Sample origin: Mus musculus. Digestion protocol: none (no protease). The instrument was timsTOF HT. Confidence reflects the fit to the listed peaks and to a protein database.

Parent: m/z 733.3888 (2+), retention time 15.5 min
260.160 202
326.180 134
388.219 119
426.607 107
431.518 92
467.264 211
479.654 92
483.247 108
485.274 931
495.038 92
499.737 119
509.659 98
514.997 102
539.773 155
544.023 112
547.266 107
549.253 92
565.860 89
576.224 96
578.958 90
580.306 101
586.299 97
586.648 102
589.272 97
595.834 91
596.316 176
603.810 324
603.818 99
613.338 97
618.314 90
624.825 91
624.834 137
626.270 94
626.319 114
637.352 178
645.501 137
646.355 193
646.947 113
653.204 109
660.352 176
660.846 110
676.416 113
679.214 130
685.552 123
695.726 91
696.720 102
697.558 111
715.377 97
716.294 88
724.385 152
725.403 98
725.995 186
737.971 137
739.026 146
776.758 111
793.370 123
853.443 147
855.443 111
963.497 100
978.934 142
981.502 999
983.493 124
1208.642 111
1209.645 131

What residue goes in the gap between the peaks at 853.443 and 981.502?
Observed difference: 128.059. Matching residue: glutamine (Q). Residue mass: 128.059.

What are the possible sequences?
EKPQLQEQPQLQ
Estimated confidence: secure, 99%
Alternative assignments: none close

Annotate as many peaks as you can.
- b8, 981.502
- y4, 485.274
- b10++, 603.810
- y4-H2O, 467.264
- y2, 260.160
- b11++, 660.352
- b9++, 539.773
- b7, 853.443
- y10 13C, 1209.645
- y3, 388.219
- y10, 1208.642
- b8-H2O, 963.497
- y5, 613.338

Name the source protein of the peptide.
Hydroxysteroid dehydrogenase-like protein 2 (Hsdl2, Q2TPA8), residues 327 to 338.

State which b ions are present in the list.
b7, b8, b9, b10 and b11.

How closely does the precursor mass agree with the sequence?
Calculated m/z: 733.3859; error: +3.9 ppm.